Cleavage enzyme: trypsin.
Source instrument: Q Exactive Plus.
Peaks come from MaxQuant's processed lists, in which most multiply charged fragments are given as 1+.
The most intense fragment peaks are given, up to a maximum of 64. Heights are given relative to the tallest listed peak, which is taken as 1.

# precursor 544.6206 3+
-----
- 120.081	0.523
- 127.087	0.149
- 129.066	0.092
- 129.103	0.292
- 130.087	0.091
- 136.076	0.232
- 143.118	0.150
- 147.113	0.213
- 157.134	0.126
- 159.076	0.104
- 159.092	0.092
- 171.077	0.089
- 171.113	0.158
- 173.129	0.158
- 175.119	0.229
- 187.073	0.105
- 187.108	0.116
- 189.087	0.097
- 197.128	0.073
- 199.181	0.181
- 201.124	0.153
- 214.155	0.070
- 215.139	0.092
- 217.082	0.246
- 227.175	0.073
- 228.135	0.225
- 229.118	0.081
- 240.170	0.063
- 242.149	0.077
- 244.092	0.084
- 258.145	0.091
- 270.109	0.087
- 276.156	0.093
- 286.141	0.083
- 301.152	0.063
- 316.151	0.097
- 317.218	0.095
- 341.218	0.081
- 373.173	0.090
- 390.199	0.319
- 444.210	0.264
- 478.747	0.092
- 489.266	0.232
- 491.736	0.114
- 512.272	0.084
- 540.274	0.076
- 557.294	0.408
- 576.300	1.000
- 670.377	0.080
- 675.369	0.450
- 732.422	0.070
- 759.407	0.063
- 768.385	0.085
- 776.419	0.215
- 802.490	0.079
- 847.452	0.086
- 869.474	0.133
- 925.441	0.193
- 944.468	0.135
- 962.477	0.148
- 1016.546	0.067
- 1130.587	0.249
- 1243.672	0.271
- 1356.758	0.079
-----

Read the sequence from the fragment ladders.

The neutral mass of the precursor (m/z 544.6206, 3+) is 1630.840 Da.

y series, C-terminal residue first, counted from water plus a proton (19.018):
y1 147.113: +128.095 = K
y2 276.156: +129.043 = E
y3 390.199: +114.043 = N
y4 489.266: +99.067 = V
y5 576.300: +87.034 = S
y6 675.369: +99.069 = V
y7 776.419: +101.050 = T
y8 847.452: +71.033 = A
y9 962.477: +115.025 = D
Taking the last y ion from MH+ leaves 669.37 = a stretch of undetermined residues

b series, N-terminal residue first, counted from a proton (1.007):
b2 217.082: +216.075 = possibly D + T, or E + S (order not shown)
b3 316.151: +99.069 = V
b4 444.210: +128.059 = Q
b5 557.294: +113.084 = L/I
b6 670.377: +113.083 = L/I

So far the sequence reads (216.075 Da)VQLLDATVSVNEK, with masses in place of the unread parts. Leu and Ile weigh the same, so both are written L.

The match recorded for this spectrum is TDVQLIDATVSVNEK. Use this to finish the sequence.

- TD: calculated 216.075, observed 216.075
Peptide mass: 1630.841 Da (calculated).

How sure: 99%
Peak annotations: y1 at 147.113 | y2 at 276.156 | y3 at 390.199 | y4 at 489.266 | y5 at 576.300 | y6 at 675.369 | y7 at 776.419 | y8 at 847.452 | y9 at 962.477 | b2 at 217.082 | b3 at 316.151 | b4 at 444.210 | b5 at 557.294 | b6 at 670.377 | y1-H2O at 129.103 | y1-NH3 at 130.087 | y2-H2O at 258.145 | y3-NH3 at 373.173 | y9-H2O at 944.468 | b7-NH3 at 768.385 | a2 at 189.087 | int. DA-CO at 159.076 | int. TV-CO at 173.129 | int. DA at 187.073 | int. VS at 187.108 | int. LI-CO at 199.181 | int. TV at 201.124 | int. QL-CO at 214.155 | int. LI at 227.175 | int. VQ at 228.135 | int. ID at 229.118 | int. QL at 242.149 | int. NE at 244.092 | int. SVN at 301.152 | int. VQL at 341.218